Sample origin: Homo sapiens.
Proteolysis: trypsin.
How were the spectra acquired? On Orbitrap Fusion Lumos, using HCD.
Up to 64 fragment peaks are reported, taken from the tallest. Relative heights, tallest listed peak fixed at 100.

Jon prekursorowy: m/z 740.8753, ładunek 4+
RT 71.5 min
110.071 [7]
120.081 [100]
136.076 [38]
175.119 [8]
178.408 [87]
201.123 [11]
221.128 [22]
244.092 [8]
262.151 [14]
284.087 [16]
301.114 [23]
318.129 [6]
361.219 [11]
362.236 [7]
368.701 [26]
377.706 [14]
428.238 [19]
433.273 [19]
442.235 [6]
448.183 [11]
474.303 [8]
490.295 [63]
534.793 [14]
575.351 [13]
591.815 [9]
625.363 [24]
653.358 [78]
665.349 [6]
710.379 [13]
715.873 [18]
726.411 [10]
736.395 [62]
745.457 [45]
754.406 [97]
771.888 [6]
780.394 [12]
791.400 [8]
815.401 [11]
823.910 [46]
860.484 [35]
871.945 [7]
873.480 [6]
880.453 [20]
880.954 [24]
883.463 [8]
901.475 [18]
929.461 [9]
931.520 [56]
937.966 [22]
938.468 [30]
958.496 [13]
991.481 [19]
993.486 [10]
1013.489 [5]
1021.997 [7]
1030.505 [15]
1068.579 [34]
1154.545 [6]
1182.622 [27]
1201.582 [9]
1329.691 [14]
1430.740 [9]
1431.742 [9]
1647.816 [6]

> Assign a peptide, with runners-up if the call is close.
1) [TMTpro]-GAGYTFGQDISETFNHAN[Deamidated]GLTLVSR (prob. 99%)

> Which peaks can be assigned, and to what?
175.12 = y1; 262.15 = y2; 361.22 = y3; 474.30 = y4; 575.35 = y5; 745.46 = y7; 860.48 = y8; 931.52 = y9; 1068.58 = y10; 534.79 = y10(2+); 1182.62 = y11; 591.82 = y11(2+); 1329.69 = y12; 665.35 = y12(2+); 1430.74 = y13; 715.87 = y13(2+); 780.39 = y14(2+); 823.91 = y15(2+); 880.45 = y16(2+); 937.97 = y17(2+); 1030.51 = y19(2+); 362.24 = b1; 433.27 = b2; 490.30 = b3; 653.36 = b4; 754.41 = b5; 901.48 = b6; 958.50 = b7; 1201.58 = b9; 771.89 = y14-NH3(2+); 815.40 = y15-NH3(2+); 871.95 = y16-NH3(2+); 993.49 = y18-NH3(2+); 1022.00 = y19-NH3(2+); 736.40 = b5-H2O; 883.46 = b6-H2O; 625.36 = a4; 726.41 = a5; 873.48 = a6; 201.12 = int. IS; 244.09 = int. QD; 301.11 = int. GQD; 318.13 = int. SET; 448.18 = int. FGQD; 110.07 = immonium H; 120.08 = immonium F; 136.08 = immonium Y; 880.95 = y16(2+) isotope; 938.47 = y17(2+) isotope; 1431.74 = y13 isotope